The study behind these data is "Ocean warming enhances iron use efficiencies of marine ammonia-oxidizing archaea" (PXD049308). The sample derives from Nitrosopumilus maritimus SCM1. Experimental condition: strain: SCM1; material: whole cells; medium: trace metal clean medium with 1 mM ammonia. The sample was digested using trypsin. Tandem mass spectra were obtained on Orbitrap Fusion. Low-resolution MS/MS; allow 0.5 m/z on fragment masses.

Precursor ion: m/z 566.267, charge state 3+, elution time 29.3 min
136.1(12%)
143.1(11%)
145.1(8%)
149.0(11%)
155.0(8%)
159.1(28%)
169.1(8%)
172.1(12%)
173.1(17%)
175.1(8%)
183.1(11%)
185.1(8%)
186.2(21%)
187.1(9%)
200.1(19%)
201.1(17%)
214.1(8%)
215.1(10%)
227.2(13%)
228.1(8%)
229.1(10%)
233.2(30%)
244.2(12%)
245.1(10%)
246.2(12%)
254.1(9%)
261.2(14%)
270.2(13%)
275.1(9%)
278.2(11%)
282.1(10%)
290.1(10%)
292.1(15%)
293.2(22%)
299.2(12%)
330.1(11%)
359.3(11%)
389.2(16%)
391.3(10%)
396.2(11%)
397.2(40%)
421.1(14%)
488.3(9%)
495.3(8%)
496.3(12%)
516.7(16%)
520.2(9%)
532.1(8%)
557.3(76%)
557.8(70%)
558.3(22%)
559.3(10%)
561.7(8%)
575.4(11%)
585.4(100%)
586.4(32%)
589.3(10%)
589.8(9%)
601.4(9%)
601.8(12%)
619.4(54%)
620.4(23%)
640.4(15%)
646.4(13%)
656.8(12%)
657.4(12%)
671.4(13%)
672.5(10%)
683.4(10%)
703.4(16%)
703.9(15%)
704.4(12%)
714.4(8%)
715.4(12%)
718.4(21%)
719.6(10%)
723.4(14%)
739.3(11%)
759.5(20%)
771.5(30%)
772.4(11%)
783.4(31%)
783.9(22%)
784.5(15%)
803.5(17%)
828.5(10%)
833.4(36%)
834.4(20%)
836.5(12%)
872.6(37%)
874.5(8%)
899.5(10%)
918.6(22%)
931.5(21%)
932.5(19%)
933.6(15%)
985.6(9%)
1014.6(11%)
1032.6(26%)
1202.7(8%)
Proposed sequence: MC[Carbamidomethyl]EVYDKWPELAR [0.99]
Molecular formula: C75H113N19O22S2; Theoretical neutral mass: 1695.7749 Da; Explained intensity: 22%; Protein match: Transcriptional regulator, RpiR family (Nmar_0167, A9A1U2); Location: 1-13; Measured neutral mass: 1695.779 Da; Residues the ladder does not order: none
Assigned peaks: 136.1 [Y immonium], 159.1 [W immonium], 175.1 [y1], 246.2 [y2], 292.1 [b2], 359.3 [y3], 421.1 [b3], 488.3 [y4], 520.2 [b4], 585.4 [y5], 586.4 [y5 13C], 589.3 [y9 2+], 703.4 [y11 2+], 771.5 [y6], 772.4 [y6 13C], 783.4 [y12 2+], 899.5 [y7], 1014.6 [y8]